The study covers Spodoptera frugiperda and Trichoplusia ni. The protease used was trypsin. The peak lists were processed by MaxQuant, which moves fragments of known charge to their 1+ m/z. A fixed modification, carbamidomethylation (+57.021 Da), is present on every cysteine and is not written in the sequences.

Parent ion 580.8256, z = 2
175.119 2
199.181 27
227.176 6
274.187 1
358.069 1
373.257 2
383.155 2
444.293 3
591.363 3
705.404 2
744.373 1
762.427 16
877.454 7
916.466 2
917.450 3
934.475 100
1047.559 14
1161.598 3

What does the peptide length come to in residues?
Peptide length = 11 residues.

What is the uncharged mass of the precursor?
1159.637 Da, which is the difference m/z − 1.00728 multiplied by 2.

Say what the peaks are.
175.119 = y1, 274.187 = y2, 373.257 = y3, 444.293 = y4, 591.363 = y5, 705.404 = y6, 762.427 = y7, 877.454 = y8, 934.475 = y9, 1047.559 = y10, 227.176 = b2, 916.466 = y9-H2O, 917.450 = y9-NH3, 199.181 = a2

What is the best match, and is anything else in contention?
IIGDGNFAVVR (confidence 0.99)

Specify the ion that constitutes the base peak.
The signal at m/z 934.475 corresponds to y9, namely the last 9 residues (GDGNFAVVR), charge 1+.

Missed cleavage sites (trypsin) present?
Missed sites: 0.